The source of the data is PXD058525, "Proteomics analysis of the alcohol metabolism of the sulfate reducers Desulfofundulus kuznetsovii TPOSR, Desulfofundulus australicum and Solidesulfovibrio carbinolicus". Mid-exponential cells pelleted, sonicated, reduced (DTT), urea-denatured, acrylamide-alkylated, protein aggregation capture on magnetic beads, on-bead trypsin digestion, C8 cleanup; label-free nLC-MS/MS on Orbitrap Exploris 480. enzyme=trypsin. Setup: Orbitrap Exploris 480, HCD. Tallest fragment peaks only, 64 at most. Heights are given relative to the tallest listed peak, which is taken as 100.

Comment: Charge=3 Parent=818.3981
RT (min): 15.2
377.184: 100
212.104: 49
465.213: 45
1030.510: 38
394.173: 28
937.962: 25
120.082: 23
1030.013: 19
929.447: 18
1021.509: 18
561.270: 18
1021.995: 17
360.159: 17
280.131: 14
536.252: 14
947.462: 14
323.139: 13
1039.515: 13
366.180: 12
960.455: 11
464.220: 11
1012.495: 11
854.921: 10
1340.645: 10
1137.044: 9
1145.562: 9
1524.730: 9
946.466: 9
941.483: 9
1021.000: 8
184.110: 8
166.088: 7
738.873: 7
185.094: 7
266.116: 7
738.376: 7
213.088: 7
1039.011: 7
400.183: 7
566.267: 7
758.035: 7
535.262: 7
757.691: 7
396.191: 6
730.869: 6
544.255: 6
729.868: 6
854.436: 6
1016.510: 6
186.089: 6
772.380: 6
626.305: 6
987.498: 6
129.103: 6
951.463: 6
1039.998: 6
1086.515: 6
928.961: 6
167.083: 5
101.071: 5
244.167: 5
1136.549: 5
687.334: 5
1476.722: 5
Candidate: QGPGAAAPDKAGKDQTPASGSPSPNF, probability 90%
Error: +4.3 ppm | Intensity explained: 74% | Order not fixed by the main ion series: Q1-G2, P3-A5, A6-G12, K13-T16, P17-S21
Fragment matches: 101.07 (a1), 120.08 (immonium F), 166.09 (y1), 167.08 (SP-H2O internal), 184.11 (PN-CO internal), 185.09 (SP internal), 186.09 (b2), 212.10 (PN internal), 213.09 (PD internal), 266.12 (b3-NH3), 280.13 (y2), 323.14 (b4-NH3), 360.16 (y3-NH3), 377.18 (y3), 394.17 (b5-NH3), 396.19 (PSPN internal), 400.18 (PASGS internal), 464.22 (y4), 465.21 (b6-NH3), 535.26 (b7-H2O), 536.25 (b7-NH3), 544.26 (y5-NH3), 561.27 (y5), 738.38 (b16-H2O²⁺), 738.87 (b16-NH3²⁺), 937.96 (b21-H2O²⁺), 946.47 (b11-H2O), 947.46 (b11-NH3), 960.46 (y10), 1021.51 (b12), 1022.00 (y21²⁺), 1030.01 (b23-H2O²⁺), 1030.51 (b23-NH3²⁺), 1039.01 (b23²⁺), 1039.52 (b23²⁺+i), 1476.72 (b16-NH3)